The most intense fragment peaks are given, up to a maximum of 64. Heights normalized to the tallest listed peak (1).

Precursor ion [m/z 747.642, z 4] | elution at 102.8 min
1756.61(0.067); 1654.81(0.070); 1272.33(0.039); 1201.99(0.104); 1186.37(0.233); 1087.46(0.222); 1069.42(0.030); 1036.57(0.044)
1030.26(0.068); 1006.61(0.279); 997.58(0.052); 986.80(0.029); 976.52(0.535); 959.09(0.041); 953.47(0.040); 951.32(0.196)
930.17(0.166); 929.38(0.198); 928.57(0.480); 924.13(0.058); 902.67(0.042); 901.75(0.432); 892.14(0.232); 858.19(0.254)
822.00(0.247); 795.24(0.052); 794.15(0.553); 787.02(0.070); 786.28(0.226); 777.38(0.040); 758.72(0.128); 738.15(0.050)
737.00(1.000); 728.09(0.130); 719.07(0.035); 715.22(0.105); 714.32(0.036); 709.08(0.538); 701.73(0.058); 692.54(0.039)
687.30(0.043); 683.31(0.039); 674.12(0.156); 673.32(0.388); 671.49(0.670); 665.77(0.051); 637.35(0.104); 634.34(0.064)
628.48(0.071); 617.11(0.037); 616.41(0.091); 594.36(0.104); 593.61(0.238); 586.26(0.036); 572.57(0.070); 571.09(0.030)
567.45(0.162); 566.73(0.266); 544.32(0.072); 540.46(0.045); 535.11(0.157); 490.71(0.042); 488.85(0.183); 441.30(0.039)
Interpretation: ISGGPSSEITSAVSQAVANVRPGSSPAVYAK
Est. probability: 0.99
Formula: C128H211N37O45
Calculated monoisotopic mass: 2986.5360 Da
Intensity explained: 66%
Organism: Trichonephila clavipes
Measured neutral mass: 2986.539 Da
Order not shown by the fragments: I1-S7, I9-T10, P22-K31
Fragment assignments:
mz,ion
737.00,b16^2
794.15,y16^2
709.08,y14^2
976.52,y10
928.57,b20^2
901.75,y18^2
673.32,y13^2
1006.61,b21^2
858.19,y17^2
822.00,b18^2
1186.37,b13
786.28,b17^2
1087.46,b12
951.32,y19^2
488.85,y10^2
728.09,b16-H2O^2
758.72,y15^2 or y23^3
715.22,b8
1201.99,y24^2
637.35,b14^2
616.41,y12^2
572.57,y17^3
1030.26,y21^2
1756.61,b19
634.34,y19^3
997.58,b21-H2O^2
777.38,b17-H2O^2
586.26,b7
1069.42,b12-H2O
986.80,y20^2

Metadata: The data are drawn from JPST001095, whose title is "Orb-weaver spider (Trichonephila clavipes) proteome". This sample is of Trichonephila clavipes origin. Experimental condition: material: dragline silk. Digestion: trypsin. The measurements were made on LTQ Orbitrap. MS2 resolution: low (0.5 m/z tolerance).